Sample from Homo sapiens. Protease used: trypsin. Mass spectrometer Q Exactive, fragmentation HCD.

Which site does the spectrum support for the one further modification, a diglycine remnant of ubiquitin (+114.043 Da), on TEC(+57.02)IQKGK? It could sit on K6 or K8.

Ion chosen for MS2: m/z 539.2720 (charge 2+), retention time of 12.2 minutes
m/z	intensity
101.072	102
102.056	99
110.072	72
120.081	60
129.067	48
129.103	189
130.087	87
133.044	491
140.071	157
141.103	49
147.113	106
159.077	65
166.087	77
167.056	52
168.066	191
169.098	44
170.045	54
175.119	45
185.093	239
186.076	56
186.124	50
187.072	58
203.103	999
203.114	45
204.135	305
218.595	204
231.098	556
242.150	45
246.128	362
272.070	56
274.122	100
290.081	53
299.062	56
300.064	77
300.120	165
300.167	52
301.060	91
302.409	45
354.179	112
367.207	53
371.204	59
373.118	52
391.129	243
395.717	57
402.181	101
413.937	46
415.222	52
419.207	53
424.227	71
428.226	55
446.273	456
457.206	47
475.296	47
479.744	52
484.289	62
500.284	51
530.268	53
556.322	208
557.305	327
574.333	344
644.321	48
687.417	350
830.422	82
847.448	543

The modified site is K6, giving TEC(+57.02)IQK(+114.04)GK. The ions y1 at 147.113 and y2 at 204.135 fit K6 and not K8.

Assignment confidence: 99%
Fragment ions: 147.113 [y1], 204.135 [y2], 446.273 [y3], 574.333 [y4], 687.417 [y5], 847.448 [y6], 424.227 [y6(2+)], 231.098 [b2], 391.129 [b3], 129.103 [y1-18], 130.087 [y1-17], 186.124 [y2-18], 556.322 [y4-18], 557.305 [y4-17], 830.422 [y6-17], 479.744 [y7-18(2+)], 373.118 [b3-18], 203.103 [a2], 530.268 [parent-18(2+)], 242.150 [int IQ], 246.128 [int C(+57.02)I-28], 272.070 [int EC(+57.02)-18], 274.122 [int C(+57.02)I], 290.081 [int EC(+57.02)], 300.167 [int K(+114.04)G], 371.204 [int QK(+114.04)], 402.181 [int C(+57.02)IQ], 428.226 [int QK(+114.04)G], 484.289 [int IQK(+114.04)], 644.321 [int C(+57.02)IQK(+114.04)], 101.072 [immonium Q], 102.056 [immonium E], 133.044 [immonium C(cam)]